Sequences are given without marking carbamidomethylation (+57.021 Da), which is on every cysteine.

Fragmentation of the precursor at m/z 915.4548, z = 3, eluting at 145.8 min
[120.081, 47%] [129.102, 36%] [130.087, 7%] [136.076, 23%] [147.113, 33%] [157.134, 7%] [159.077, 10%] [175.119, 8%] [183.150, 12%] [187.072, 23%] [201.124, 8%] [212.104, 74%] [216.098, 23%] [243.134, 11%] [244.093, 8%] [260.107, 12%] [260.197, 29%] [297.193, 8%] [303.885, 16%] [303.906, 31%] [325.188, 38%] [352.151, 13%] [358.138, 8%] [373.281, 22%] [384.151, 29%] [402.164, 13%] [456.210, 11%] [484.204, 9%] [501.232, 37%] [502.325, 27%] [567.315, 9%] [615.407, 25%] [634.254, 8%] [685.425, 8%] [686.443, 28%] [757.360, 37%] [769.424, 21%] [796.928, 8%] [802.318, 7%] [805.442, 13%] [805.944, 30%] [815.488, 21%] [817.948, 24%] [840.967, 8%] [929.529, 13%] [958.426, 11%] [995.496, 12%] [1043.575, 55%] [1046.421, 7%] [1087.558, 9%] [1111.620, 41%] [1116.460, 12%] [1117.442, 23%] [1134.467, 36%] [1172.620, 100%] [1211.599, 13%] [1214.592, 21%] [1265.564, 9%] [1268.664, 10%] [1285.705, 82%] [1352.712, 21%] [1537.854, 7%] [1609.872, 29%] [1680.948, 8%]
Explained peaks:
120.081 imm. F
129.102 y1-H2O
130.087 y1-NH3
147.113 y1
159.077 a2
187.072 b2
212.104 PN internal
216.098 TN internal
243.134 LE internal
244.093 EN internal
260.197 y2
325.188 PNI internal
358.138 ENN internal
373.281 y3
384.151 b4-H2O
402.164 b4
484.204 b5-NH3
501.232 b5
502.325 y4
567.315 PNILE internal
615.407 y5
686.443 y6
796.928 y14-NH3²⁺
802.318 b8
805.442 y14²⁺
805.944 y14²⁺ iso1
815.488 y7
840.967 y15²⁺
929.529 y8
1043.575 y9
1046.421 b11-NH3
1116.460 b12-H2O
1117.442 b12-NH3
1134.467 b12
1172.620 y10
1268.664 y11-NH3
1285.705 y11
1609.872 y14
Candidate: DATNVGDEGGFAPNILENNEALELLK via the M+1 peak (strong)
Mods: none
Formula: C118H187N31O44
Cleavages seen: 17 of 25
Neutral mass: 2743.343 Da (M+1 peak)

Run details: Material from Homo sapiens was analysed. Conditions of this sample: material: stimulated saliva; extract: LysC and trypsin digest; method: nano-LC C18 reversed phase, Q Exactive HF, top12 DDA HCD. The peptides come from proteins digested with trypsin. MS/MS fragmentation: HCD.